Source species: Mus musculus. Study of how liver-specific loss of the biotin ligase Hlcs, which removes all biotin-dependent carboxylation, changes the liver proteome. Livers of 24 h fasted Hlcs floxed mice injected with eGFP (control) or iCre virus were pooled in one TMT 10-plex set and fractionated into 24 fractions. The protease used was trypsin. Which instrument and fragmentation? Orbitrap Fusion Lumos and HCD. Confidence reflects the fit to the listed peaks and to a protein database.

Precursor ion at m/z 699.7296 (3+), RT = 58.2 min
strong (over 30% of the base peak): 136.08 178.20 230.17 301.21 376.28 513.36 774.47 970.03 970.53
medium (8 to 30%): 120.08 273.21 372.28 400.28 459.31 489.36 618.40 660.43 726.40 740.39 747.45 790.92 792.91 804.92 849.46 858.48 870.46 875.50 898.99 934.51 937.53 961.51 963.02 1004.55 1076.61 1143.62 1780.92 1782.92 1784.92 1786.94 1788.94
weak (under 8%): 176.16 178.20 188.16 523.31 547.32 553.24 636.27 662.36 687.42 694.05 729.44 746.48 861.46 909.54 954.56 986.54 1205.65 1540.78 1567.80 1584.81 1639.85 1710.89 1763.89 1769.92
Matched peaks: y(1) +K(+229.16) 376.28, y(2) +L 489.36, y(3) +E 618.40, y(4) +E 747.45, y(5) +Q 875.50, y(6) +E 1004.55, y(8)++ +YR 662.36, y(10) +FN 1584.81, y(10)++ 792.91, y(11)++ +L 849.46, y(12)++ +V 898.99, b(1) +(+229.16)-A 301.21, b(2) +V 400.28, b(3) +L 513.36, b(4) +F 660.43, b(5) +N 774.47, b(6) +Y 937.53, b(7)++ +R 547.32, b(10)++ +EQE 740.39, b(11)++ +E 804.92, b(12)++ +L 861.46, y(4)-H2O 729.44, y(5)-NH3 858.48, y(6)-H2O 986.54, y(7)-NH3 1143.62, y(10)-NH3 1567.80, b(7)-NH3 1076.61, b(8)-NH3 1205.65, a(1) 273.21, a(2) 372.28, a(5) 746.48, a(6) 909.54, precursor-NH3+++ 694.05, immonium F 120.08, immonium Y 136.08, whole tag 230.17
Top candidate: (+229.16)-AVLFNYREQEELK(+229.16) (0.99)
Modified residues: a TMT 6/10/11-plex tag on the N-terminus and a TMT 6/10/11-plex tag on K13
Chemical formula: C90[13C]8H155N21[15N]2O27
Intensity explained: 58%
Backbone bonds with an ion: 12 of 12
Organism: Mus musculus
Precursor neutral mass: 2096.167 Da
Order taken from the database: none